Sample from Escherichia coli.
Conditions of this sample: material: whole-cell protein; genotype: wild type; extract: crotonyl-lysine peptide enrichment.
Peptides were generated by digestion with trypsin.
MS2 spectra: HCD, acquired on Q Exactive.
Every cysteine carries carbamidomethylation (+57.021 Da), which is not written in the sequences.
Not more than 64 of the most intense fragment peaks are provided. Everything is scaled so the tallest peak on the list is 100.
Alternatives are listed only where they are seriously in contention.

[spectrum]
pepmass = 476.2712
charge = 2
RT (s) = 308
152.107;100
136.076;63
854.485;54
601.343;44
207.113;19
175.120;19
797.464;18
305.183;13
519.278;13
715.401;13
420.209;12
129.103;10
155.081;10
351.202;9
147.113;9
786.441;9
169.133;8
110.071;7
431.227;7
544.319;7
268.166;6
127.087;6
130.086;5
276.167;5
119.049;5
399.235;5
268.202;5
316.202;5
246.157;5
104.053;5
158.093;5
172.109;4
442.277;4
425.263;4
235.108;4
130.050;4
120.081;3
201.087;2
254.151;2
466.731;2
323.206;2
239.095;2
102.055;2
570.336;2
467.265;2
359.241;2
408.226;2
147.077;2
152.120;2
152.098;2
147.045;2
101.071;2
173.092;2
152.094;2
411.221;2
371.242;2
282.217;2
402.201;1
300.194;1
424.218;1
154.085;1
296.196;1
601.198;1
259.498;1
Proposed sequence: PGK(cr)GGQLAR (90%)
Modifications: crotonylation on K3
Monoisotopic mass: 950.5298 Da
Precursor mass error: -2.0 ppm
Backbone bonds with an ion: 7 of 8
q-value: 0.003
Protein match: Large ribosomal subunit protein uL2 (rplB, P60424)
Species: Escherichia coli
Order not fixed by the main ion series: G5-Q6
Matched peaks: y8+ (854.485) | y6+ (601.343) | y1+ (175.120) | y7+ (797.464) | b2+ (155.081) | b3+ (351.202) | y5+ (544.319) | a2+ (127.087) | y7++ (399.235) | y2+ (246.157) | y1-NH3+ (158.093) | a3+ (323.206) | precursor-H2O++ (467.265) | y3+ (359.241) | b4+ (408.226) | immonium Q (101.071)